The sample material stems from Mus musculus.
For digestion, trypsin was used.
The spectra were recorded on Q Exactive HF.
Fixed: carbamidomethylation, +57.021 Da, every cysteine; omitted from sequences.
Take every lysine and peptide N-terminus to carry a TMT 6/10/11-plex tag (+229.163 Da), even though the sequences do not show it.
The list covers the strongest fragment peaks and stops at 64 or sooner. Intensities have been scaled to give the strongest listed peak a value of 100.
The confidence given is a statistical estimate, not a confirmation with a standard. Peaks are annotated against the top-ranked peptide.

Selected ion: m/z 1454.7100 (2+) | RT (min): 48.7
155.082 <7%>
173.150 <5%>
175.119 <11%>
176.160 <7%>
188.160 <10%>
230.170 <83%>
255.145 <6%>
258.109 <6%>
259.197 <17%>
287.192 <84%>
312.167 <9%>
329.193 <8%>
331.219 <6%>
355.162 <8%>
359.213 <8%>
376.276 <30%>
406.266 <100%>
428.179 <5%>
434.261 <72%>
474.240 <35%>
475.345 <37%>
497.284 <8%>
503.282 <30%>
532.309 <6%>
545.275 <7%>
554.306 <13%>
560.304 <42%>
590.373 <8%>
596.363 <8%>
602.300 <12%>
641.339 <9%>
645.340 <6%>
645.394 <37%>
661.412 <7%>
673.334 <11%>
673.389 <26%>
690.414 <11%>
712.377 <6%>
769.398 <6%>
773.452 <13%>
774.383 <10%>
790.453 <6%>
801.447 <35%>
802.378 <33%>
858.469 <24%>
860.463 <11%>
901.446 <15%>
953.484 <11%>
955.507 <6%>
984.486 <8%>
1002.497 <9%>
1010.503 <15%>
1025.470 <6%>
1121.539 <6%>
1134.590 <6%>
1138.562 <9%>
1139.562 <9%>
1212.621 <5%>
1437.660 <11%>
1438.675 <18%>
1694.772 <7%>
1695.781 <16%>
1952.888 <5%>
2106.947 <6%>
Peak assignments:
tag ion: 230.17
int GAE: 258.11
a1: 331.22
b1: 359.21
y1: 376.28
b2: 474.24
y2: 475.35
b3: 545.28
y3: 590.37
b4: 602.30
a5: 645.34
y4: 661.41
b5: 673.33
a6: 774.38
y5: 790.45
b6: 802.38
b7: 901.45
b8-H2O: 984.49
b8: 1002.50
y8: 1134.59
Match: EDAGAEVTVNEAETESQEEADVK
Reliability: 99%
Modifications: only the fixed ones
Molecular formula: C114[13C]8H196N28[15N]2O51
From protein: Smoothelin-like protein 1 (Smtnl1, Q99LM3)
Protein positions: 166-188
Neutral mass: 2907.405 Da
Residues whose order the peaks leave open: V9-E15, S16-E18